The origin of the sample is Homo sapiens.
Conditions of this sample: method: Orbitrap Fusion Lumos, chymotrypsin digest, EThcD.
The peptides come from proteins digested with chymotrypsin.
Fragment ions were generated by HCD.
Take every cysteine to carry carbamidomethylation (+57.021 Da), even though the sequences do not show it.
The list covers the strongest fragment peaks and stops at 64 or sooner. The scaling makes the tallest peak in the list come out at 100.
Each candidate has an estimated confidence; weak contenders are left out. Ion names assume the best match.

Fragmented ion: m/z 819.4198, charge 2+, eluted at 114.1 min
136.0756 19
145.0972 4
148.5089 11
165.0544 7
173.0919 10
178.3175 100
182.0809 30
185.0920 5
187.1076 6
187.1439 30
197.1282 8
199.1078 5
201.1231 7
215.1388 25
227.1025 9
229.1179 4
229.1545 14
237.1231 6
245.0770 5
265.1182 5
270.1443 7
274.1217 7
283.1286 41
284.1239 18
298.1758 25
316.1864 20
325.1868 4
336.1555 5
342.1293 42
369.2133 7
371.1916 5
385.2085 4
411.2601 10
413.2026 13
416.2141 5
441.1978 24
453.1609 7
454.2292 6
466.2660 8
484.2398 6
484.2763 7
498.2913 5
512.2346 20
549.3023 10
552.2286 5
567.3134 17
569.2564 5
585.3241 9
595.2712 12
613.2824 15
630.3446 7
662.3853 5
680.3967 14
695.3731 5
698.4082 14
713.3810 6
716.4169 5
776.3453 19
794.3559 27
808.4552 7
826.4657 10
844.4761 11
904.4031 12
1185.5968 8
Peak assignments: y1 (182.08), y2 (283.13), y7 (794.36), b2 (215.14), b3 (316.19), b7 (716.42), b8 (844.48), b11 (1185.60), y2-H2O (265.12), y3-H2O (336.16), y7-H2O (776.35), y8-H2O (904.40), b2-H2O (197.13), b3-H2O (298.18), b4-H2O (411.26), b5-H2O (498.29), b6-H2O (585.32), b7-H2O (698.41), b8-H2O (826.47), a2 (187.14), AT-CO internal (145.10), AT internal (173.09), PE-CO internal (199.11), IS internal (201.12), PE internal (227.10), ED internal (245.08), PED internal (342.13), SSLQ internal (416.21), PEDV internal (441.20), PEDVA internal (512.23), PEDVAT internal (613.28), Imm-Y (136.08)
Likeliest peptide: TLTISSLQPEDVATY
ID confidence: 99%
Monoisotopic mass: 1636.8196 Da
Precursor error: +3.3 ppm
Bond coverage: 7 of 14
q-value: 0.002